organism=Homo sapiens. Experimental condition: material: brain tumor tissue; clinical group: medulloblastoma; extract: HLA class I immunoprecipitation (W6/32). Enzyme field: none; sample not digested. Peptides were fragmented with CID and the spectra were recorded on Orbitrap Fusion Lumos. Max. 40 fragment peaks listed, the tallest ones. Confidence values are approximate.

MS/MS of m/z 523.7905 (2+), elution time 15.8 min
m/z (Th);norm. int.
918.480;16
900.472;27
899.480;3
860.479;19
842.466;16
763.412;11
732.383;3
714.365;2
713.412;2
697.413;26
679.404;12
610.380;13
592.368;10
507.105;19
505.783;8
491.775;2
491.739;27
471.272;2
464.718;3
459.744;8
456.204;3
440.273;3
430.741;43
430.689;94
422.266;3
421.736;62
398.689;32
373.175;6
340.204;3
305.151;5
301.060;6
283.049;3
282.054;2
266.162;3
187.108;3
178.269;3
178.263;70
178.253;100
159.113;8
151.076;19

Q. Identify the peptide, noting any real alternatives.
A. SVYSGIRHK
Chance of being right: 99%

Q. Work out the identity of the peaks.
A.
440.273 y3
610.380 y5
697.413 y6
860.479 y7
430.741 y7 2+
187.108 b2
763.412 b7
900.472 b8
266.162 y2-H2O
422.266 y3-H2O
679.404 y6-H2O
340.204 y6-H2O 2+
842.466 y7-H2O
421.736 y7-H2O 2+
471.272 y8-H2O 2+
159.113 a2

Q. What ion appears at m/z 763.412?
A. m/z 763.412, ion b7, the first 7 residues (SVYSGIR), charge 1+.

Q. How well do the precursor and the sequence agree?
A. The theoretical m/z is 523.7907, which gives an error of -0.4 ppm.

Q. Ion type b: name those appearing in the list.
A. b2, b7 and b8.